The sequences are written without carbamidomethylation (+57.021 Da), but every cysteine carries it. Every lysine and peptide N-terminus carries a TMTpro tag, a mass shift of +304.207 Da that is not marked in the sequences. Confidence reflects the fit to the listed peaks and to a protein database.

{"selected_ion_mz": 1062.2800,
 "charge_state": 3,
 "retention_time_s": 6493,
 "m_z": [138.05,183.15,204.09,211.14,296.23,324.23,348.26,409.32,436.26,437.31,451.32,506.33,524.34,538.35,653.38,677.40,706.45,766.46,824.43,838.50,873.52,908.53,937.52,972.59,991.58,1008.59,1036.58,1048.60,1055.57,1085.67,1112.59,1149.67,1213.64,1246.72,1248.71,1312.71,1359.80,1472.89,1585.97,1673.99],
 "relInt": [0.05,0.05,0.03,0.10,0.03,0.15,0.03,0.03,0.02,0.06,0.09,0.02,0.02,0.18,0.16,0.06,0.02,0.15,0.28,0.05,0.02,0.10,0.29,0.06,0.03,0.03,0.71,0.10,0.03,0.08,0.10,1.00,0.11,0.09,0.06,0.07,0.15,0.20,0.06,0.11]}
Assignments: y1 +K = 451.32, y2 +S = 538.35, y3 +D = 653.38, y4 +L = 766.46, y6 +AA = 908.53, y7 +M(ox) = 1055.57, y8 +G = 1112.59, y9 +T = 1213.64, y10 +V = 1312.71, b1 +M = 436.26, b3 +LQ = 677.40, b4 +M(ox) = 824.43, b5 +L = 937.52, b6 +V = 1036.58, b7 +L = 1149.67, b8 +P = 1246.72, b9 +L = 1359.80, b10 +I = 1472.89, b11 +I = 1585.97, y7-CH4SO = 991.58, y8-CH4SO = 1048.60, y10-CH4SO = 1248.71, b5-CH4SO = 873.52, b6-CH4SO = 972.59, b7-CH4SO = 1085.67, a6 = 1008.59, int(LP-CO) = 183.15, int(LP) = 211.14, int(LPL) = 324.23, int(LPLI) = 437.31, int(PLIIS) = 524.34
Rank 1: MLQM(ox)LVLPLIISSLVTGM(ox)AALDSK
Confidence: almost certain
Other contenders: none
Chemical formula: C130[13C]14H252N28[15N]4O40S3
Calculated monoisotopic mass: 3183.8182 Da
Error: -0.0 ppm
Explained intensity: 93%
Bond coverage: 19 of 23
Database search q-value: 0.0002

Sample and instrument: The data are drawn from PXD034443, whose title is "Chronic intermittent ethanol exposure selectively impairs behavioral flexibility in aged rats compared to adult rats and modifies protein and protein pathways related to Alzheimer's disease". This sample is of Rattus norvegicus origin. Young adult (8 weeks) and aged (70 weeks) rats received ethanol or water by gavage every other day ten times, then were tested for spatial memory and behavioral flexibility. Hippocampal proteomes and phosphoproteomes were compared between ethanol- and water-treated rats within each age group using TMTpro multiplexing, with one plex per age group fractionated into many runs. Sample details: material: hippocampus; time: aged (70 weeks old at start); tmt mix: ethanol gavage and water gavage rats; fraction: 21. The proteins were cleaved with trypsin. MS/MS acquired on Q Exactive HF.